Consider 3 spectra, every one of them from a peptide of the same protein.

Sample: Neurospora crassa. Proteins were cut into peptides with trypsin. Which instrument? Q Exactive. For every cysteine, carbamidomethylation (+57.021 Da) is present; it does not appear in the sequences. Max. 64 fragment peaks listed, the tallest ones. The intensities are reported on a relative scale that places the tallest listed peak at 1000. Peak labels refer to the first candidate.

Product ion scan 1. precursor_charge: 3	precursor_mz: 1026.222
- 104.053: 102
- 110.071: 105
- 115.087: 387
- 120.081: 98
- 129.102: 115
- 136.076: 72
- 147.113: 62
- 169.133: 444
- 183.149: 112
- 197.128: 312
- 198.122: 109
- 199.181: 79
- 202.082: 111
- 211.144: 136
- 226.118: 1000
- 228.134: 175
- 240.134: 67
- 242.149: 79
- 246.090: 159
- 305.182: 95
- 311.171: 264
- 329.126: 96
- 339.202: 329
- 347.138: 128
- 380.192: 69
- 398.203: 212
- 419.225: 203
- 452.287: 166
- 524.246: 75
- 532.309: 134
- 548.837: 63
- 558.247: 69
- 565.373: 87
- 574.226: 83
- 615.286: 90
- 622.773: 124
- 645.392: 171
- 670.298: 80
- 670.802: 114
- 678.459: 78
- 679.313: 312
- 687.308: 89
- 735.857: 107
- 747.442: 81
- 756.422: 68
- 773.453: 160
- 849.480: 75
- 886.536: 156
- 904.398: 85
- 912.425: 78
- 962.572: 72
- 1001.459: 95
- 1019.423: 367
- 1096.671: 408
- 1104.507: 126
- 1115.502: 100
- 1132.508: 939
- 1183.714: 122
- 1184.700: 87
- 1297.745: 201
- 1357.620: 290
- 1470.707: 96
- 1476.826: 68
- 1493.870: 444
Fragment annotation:
147.113: y1 +K
305.182: y3 +SA
419.225: y4 +N
532.309: y5 +I
645.392: y6 +L
773.453: y7 +Q
886.536: y8 +L
1096.671: y10 +PL
548.837: y10^2
1183.714: y11 +S
1297.745: y12 +N
1493.870: y14 +PV
747.442: y14^2
246.090: b2 +MN
347.138: b3 +T
904.398: b8
1019.423: b9 +D
1132.508: b10 +L
615.286: b11^2 +P
1357.620: b12 +Q
679.313: b12^2
1470.707: b13 +I
735.857: b13^2
129.102: y1-H2O
756.422: y7-NH3
329.126: b3-H2O
558.247: b10-NH3^2
670.802: b12-NH3^2
1104.507: a10
169.133: PV-CO internal
183.149: LP-CO internal
197.128: PV internal
198.122: PQ-CO internal
202.082: NS internal
211.144: LP internal
226.118: PQ internal
228.134: IN internal
242.149: QI internal
311.171: PVN internal
339.202: LPQ internal
398.203: PVNS internal
452.287: LPQI internal
565.373: PLLQL internal
678.459: PLLQLI internal
104.053: Imm-M
110.071: Imm-H
136.076: Imm-Y
Match: MNTVYSHADLPQIIPVNSPLLQLINSAK - 99%

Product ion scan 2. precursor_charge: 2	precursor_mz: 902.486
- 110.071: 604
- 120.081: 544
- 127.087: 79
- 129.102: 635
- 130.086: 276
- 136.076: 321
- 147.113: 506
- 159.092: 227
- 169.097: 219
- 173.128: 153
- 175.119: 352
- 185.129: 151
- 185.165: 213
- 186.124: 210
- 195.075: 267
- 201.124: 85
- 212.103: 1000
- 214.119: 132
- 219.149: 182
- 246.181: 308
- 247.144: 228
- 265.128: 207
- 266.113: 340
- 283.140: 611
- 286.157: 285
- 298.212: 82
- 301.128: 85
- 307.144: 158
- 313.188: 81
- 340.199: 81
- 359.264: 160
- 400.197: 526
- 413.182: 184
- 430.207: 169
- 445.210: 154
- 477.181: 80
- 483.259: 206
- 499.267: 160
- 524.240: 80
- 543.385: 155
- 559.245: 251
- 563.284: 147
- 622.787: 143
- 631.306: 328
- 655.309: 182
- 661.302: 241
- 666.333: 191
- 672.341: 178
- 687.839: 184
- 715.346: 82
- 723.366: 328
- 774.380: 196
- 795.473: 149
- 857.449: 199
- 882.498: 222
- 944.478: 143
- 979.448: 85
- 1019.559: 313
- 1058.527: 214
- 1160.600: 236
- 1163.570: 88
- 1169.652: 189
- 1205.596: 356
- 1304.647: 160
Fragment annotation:
147.113: y1 +K
246.181: y2 +V
359.264: y3 +L
543.385: y5 +LA
795.473: y7 +HD
882.498: y8 +S
1019.559: y9 +H
212.103: b2 +NP
283.140: b3 +A
430.207: b4 +F
559.245: b5 +E
672.341: b6 +L
631.306: b11^2
687.839: b12^2 +L
723.366: b13^2 +A
129.102: y1-H2O
130.086: y1-NH3
195.075: b2-NH3
265.128: b3-H2O
266.113: b3-NH3
413.182: b4-NH3
655.309: b6-NH3
622.787: b11-NH3^2
169.097: PA internal
185.129: LA internal
298.212: LAL internal
445.210: PAFE internal
477.181: HSHD internal
110.071: Imm-H
120.081: Imm-F
Match: NPAFELIHSHDLALVK - 99%

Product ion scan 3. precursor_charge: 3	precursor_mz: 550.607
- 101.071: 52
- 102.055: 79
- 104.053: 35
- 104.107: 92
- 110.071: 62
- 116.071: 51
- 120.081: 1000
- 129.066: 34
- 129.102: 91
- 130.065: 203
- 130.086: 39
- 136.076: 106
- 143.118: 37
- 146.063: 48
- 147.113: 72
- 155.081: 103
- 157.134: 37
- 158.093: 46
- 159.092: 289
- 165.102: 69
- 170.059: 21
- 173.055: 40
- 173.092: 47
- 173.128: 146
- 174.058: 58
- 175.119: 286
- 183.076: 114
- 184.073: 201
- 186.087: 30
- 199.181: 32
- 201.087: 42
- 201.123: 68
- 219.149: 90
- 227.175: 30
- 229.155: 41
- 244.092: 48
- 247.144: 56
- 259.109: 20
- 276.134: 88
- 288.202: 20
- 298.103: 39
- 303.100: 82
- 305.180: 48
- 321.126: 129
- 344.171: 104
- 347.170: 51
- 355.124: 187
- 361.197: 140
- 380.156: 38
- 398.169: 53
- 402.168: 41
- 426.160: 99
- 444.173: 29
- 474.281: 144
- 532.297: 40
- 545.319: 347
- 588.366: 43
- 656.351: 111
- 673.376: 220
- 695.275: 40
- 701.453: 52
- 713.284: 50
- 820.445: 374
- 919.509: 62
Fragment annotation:
175.119: y1 +R
361.197: y2 +W
474.281: y3 +L
545.319: y4 +A
673.376: y5 +Q
820.445: y6 +F
919.509: y7 +V
201.087: b2 +EA
444.173: b5 +DGA
158.093: y1-NH3
344.171: y2-NH3
656.351: y5-NH3
183.076: b2-H2O
298.103: b3-H2O
355.124: b4-H2O
426.160: b5-H2O
713.284: b7-H2O
102.055: a1
173.092: a2
129.066: GA internal
173.055: DG internal
173.128: TV-CO internal
201.123: TV internal
219.149: VF-CO internal
244.092: ADG internal
247.144: VF internal
276.134: FQ internal
347.170: FQA internal
101.071: Imm-Q
120.081: Imm-F
159.092: Imm-W
Match: EADGAWTVFQALWR - 99%

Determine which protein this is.
Small ribosomal subunit protein mS29 (rsm23, Q7SD06).

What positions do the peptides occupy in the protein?
MNTVYSHADLPQIIPVNSPLLQLINSAK (251-278), EADGAWTVFQALWR (279-292), NPAFELIHSHDLALVK (323-338).

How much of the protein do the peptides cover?
Sequence coverage is 12% (58 of 469 residues).